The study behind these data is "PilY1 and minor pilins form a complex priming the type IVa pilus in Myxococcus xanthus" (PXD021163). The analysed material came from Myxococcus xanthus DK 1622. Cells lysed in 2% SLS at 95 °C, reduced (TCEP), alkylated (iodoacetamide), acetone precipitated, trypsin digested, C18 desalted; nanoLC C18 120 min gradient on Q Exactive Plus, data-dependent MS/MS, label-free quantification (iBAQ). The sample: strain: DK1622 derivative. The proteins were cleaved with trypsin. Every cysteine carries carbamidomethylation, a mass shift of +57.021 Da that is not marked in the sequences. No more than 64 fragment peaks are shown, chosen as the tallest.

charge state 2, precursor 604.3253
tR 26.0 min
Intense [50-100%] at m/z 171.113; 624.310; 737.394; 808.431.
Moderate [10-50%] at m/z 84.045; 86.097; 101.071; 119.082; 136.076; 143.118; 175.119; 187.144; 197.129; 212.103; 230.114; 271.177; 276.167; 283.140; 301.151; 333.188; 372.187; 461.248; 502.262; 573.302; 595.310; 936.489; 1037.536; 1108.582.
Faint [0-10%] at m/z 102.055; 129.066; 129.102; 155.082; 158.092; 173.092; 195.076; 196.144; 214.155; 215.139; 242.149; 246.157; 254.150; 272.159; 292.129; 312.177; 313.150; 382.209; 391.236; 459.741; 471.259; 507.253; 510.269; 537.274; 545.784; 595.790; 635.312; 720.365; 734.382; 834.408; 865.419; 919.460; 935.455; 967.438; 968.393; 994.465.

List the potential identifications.
1. VATQAIYQSAR (near certain, 99%)

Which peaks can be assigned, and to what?
175.12 (y1), 246.16 (y2), 333.19 (y3), 461.25 (y4), 624.31 (y5), 737.39 (y6), 808.43 (y7), 936.49 (y8), 1037.54 (y9), 1108.58 (y10), 171.11 (b2), 272.16 (b3), 471.26 (b5), 158.09 (y1-NH3), 720.37 (y6-NH3), 919.46 (y8-NH3), 459.74 (y8-H2O²⁺), 510.27 (y9-H2O²⁺), 545.78 (y10-H2O²⁺), 254.15 (b3-H2O), 382.21 (b4-H2O), 143.12 (a2), 155.08 (AT-H2O internal), 173.09 (AT internal), 212.10 (TQ-H2O internal), 230.11 (TQ internal), 283.14 (ATQ-H2O internal), 292.13 (YQ internal), 301.15 (ATQ internal), 372.19 (ATQA internal), 84.05 (Q-NH3 immonium), 86.10 (L/I immonium), 101.07 (Q immonium), 136.08 (Y immonium)

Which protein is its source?
TonB-dependent receptor (MXAN_0518, Q1DEY6), residues 880 to 890.

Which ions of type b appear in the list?
b2, b3 and b5.